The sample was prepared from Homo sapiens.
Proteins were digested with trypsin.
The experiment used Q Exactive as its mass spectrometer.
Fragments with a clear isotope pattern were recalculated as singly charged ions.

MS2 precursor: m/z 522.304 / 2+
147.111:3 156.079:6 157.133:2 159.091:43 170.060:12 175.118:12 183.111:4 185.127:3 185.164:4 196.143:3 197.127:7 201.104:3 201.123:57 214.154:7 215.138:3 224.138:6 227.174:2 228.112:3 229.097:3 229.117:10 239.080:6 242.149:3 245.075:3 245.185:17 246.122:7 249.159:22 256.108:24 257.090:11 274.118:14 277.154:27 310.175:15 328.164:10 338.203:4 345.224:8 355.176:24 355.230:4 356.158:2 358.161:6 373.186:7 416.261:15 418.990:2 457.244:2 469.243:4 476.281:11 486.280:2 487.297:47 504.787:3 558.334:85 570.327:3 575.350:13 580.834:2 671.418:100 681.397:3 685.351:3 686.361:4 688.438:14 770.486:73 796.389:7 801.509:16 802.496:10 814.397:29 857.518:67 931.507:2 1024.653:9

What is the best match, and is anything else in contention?
WSVLAAAGLR
Posterior probability: 99%

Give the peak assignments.
175.12 y1, 345.22 y3, 416.26 y4, 487.30 y5, 558.33 y6, 671.42 y7, 770.49 y8, 857.52 y9, 274.12 b2, 373.19 b3, 256.11 b2-H2O, 355.18 b3-H2O, 246.12 a2, 157.13 internal-LA-CO, 185.13 internal-LA, 242.15 internal-AGL, 355.23 internal-VLAA, 159.09 immonium W

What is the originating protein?
Leucine-rich repeat and WD repeat-containing protein 1 (LRWD1, Q9UFC0), residues 362 to 371.